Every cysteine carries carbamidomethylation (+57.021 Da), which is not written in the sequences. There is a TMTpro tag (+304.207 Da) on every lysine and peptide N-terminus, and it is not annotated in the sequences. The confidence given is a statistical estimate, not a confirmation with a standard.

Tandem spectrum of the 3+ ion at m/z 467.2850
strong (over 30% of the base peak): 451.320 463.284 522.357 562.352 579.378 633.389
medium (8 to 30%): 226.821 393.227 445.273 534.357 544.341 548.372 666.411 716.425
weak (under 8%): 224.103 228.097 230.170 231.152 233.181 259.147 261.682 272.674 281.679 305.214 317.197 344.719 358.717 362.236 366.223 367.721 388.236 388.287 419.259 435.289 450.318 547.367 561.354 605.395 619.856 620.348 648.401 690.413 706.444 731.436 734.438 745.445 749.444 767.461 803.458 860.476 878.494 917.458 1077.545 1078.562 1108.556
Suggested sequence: GTVATSGAK - 0.99
PTMs: only the fixed ones
Organism: Bdellovibrio bacteriovorus
Neutral mass: 1398.833 Da
Annotation: 261.682: y2++ | 281.679: y3-NH3++ | 305.214: whole tag | 362.236: b1 | 435.289: a2 | 445.273: b2-H2O | 451.320: y1 | 463.284: b2 | 522.357: y2 | 534.357: a3 | 544.341: b3-H2O | 562.352: b3 | 579.378: y3 | 605.395: a4 | 633.389: b4 | 648.401: y4-H2O | 666.411: y4 | 706.444: a5 | 716.425: b5-H2O | 734.438: b5 | 749.444: y5-H2O | 767.461: y5 | 803.458: b6-H2O | 860.476: b7-H2O | 878.494: b7

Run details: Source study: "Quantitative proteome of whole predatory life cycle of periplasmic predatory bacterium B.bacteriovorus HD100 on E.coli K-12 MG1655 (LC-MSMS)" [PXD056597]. Organism(s): Bdellovibrio bacteriovorus HD100. Sample conditions: strain: HD100 and K-12 MG1655; material: cell pellet; genotype: wild type; medium: Ca/HEPES buffer. The digesting enzyme was trypsin. What were the spectra measured on? Orbitrap Fusion Lumos.